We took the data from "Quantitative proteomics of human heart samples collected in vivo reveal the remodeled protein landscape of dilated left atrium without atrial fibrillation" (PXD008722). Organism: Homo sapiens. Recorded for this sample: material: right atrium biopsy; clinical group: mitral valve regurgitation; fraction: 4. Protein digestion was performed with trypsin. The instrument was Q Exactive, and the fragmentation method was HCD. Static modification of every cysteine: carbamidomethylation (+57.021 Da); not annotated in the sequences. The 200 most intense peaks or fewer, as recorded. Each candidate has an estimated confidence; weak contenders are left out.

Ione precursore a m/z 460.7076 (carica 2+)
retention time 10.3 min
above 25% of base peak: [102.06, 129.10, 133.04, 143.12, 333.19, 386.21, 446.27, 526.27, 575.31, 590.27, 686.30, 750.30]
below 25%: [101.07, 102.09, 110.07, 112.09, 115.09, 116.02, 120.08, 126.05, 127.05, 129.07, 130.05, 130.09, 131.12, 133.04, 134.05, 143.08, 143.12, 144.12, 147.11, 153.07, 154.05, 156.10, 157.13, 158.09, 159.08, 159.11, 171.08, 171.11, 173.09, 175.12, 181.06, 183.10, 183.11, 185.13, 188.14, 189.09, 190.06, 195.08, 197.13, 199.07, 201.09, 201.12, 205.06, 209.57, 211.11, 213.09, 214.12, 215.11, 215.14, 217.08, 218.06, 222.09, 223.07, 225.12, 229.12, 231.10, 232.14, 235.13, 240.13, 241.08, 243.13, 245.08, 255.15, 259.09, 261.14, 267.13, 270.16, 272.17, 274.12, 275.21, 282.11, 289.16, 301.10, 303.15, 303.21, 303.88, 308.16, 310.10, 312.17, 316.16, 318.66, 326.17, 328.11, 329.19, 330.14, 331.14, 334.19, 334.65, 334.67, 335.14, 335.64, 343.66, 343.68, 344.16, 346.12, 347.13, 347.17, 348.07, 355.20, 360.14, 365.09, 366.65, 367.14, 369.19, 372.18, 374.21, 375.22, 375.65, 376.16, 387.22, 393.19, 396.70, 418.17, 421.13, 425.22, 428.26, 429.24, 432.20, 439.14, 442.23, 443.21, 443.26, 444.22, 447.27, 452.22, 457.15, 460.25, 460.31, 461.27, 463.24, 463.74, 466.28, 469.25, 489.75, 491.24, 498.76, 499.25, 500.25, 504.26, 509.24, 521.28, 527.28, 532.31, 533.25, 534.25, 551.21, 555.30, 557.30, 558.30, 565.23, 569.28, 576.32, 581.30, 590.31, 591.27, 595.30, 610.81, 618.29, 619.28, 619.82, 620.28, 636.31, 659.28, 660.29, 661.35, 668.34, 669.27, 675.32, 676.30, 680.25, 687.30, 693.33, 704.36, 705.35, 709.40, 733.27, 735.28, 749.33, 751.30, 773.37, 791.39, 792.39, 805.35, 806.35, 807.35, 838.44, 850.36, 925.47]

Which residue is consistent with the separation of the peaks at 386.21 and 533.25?
With a residue mass of 147.04, methionine (M) with oxidation matches the gap of 147.04.

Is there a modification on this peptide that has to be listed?
Yes, oxidation on M5.

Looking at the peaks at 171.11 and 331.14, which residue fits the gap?
Subtraction gives 160.03, which matches the residue mass of cysteine (C) with carbamidomethylation (160.03).

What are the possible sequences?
{"GLCGM(ox)GGPR": 0.99}

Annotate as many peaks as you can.
112.09 immonium R-NH3; 133.04 immonium C(cam); 134.05 immonium C(cam) 13C; 143.12 a2; 144.12 a2 13C; 158.09 y1-NH3; 171.11 b2; 175.12 y1; 235.13 y5-CH4SO 2+; 255.15 y2-NH3; 267.13 y5 2+; 272.17 y2; 303.15 a3; 312.17 y3-NH3; 329.19 y3; 331.14 b3; 343.66 y7-CH4SO 2+; 344.16 y7-CH4SO 2+ 13C; 365.09 int CGM(ox); 367.14 y7-NH3 2+; 369.19 y4-NH3; 375.65 y7 2+; 376.16 y7 2+ 13C; 386.21 y4; 387.22 y4 13C; 432.20 y8 2+; 469.25 y5-CH4SO; 526.27 y6-CH4SO; 527.28 y6-CH4SO 13C; 533.25 y5; 534.25 y5 13C; 590.27 y6; 591.27 y6 13C; 686.30 y7-CH4SO; 687.30 y7-CH4SO 13C; 733.27 y7-NH3; 750.30 y7; 751.30 y7 13C